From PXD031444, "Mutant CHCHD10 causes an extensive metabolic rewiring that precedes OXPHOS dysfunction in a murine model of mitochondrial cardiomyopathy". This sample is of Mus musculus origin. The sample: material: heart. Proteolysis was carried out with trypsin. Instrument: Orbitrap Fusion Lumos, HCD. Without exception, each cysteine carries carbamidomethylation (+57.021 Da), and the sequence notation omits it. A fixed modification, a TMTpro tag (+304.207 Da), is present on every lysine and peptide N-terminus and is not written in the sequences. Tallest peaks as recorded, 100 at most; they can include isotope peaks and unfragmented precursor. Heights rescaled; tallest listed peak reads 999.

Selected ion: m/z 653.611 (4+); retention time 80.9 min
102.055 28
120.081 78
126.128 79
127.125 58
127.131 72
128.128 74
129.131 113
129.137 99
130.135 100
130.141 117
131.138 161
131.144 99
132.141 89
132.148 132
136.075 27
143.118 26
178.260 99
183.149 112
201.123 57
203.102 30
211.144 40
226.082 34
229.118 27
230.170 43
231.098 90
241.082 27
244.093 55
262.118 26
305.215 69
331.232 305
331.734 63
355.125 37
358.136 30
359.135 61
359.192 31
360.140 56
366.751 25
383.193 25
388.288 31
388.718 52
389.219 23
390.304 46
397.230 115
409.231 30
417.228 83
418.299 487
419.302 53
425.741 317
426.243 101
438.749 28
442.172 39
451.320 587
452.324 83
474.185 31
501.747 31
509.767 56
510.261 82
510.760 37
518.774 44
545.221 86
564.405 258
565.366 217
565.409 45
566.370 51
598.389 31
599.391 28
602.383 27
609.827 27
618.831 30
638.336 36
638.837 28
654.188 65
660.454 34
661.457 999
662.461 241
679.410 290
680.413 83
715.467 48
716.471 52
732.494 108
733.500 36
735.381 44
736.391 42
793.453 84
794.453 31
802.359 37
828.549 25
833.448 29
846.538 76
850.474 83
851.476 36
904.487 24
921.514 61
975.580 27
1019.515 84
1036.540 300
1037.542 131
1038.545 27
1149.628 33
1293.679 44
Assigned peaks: 451.32 y1 +K, 564.41 y2 +L, 661.46 y3 +P, 331.23 y3(2+), 732.49 y4 +A, 366.75 y4(2+), 846.54 y5 +N, 975.58 y6 +E, 418.30 b1 +I, 565.37 b2 +F, 679.41 b3 +N, 793.45 b4 +N, 850.47 b5 +G, 921.51 b6 +A, 1036.54 b7 +D, 1149.63 b8 +L, 1293.68 b10 +SG, 715.47 y4-NH3, 833.45 b5-NH3, 904.49 b6-NH3, 1019.52 b7-NH3, 390.30 a1, 183.15 int(PL-CO), 201.12 int(LS), 203.10 int(TE-CO), 211.14 int(PL), 226.08 int(EN-H2O), 229.12 int(DL), 231.10 int(TE), 244.09 int(EN), 262.12 int(FN), 358.14 int(NGAD), 359.19 int(SGIT), 360.14 int(TEE), 474.19 int(TEEN), 102.06 Imm-E, 120.08 Imm-F, 305.22 cleaved tag, 126.13 reporter ion, 127.13 reporter ion, 127.13 reporter ion, 128.13 reporter ion, 129.13 reporter ion, 129.14 reporter ion, 130.14 reporter ion, 130.14 reporter ion, 131.14 reporter ion, 131.14 reporter ion, 132.14 reporter ion, 132.15 reporter ion, 331.73 y3(2+) iso1, 419.30 b1 iso1, 452.32 y1 iso1, 565.41 y2 iso1, 566.37 b2 iso1, 662.46 y3 iso1, 680.41 b3 iso1, 733.50 y4 iso1, 794.45 b4 iso1, 851.48 b5 iso1, 1037.54 b7 iso1, 1038.55 b7 iso2
Proposed peptide: IFNNGADLSGITEENAPLK [high]
Mods: only the fixed ones
Calculated monoisotopic mass: 2610.4150 Da
Explained intensity: 78%
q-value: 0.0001
Measured neutral mass: 2610.415 Da
Order not shown by the fragments: S9-G10, I11-E13